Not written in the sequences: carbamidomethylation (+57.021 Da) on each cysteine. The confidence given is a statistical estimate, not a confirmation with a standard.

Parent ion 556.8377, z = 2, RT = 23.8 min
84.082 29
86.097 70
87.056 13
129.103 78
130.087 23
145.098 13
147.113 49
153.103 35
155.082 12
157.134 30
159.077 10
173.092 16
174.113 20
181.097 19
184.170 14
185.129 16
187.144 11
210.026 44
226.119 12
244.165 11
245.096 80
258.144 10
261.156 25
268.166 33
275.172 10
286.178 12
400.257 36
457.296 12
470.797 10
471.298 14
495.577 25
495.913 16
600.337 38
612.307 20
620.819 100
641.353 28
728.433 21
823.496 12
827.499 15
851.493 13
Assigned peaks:
| m/z | ion |
|---|---|
| 147.113 | y1 |
| 275.172 | y2 |
| 600.337 | y5 |
| 728.433 | y6 |
| 827.499 | y7 |
| 470.797 | y8++ |
| 173.092 | b2 |
| 286.178 | b3 |
| 129.103 | y1-H2O |
| 130.087 | y1-NH3 |
| 258.144 | y2-NH3 |
| 155.082 | b2-H2O |
| 268.166 | b3-H2O |
| 145.098 | a2 |
| 84.082 | immonium K-NH3 |
| 86.097 | immonium L/I |
Interpretation: ATIVKPVEQK (prob. 0.99)
Mods: none; Calculated monoisotopic mass: 1111.6601 Da; Intensity explained: 41%; Bond coverage: 6 of 9; Neutral mass: 1111.661 Da; Cleavage: one end was not made by the enzyme; Order not fixed by the main ion series: A1-T2, P6-E8

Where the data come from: The sample was digested using trypsin. Data were collected with HCD fragmentation on Q Exactive HF-X.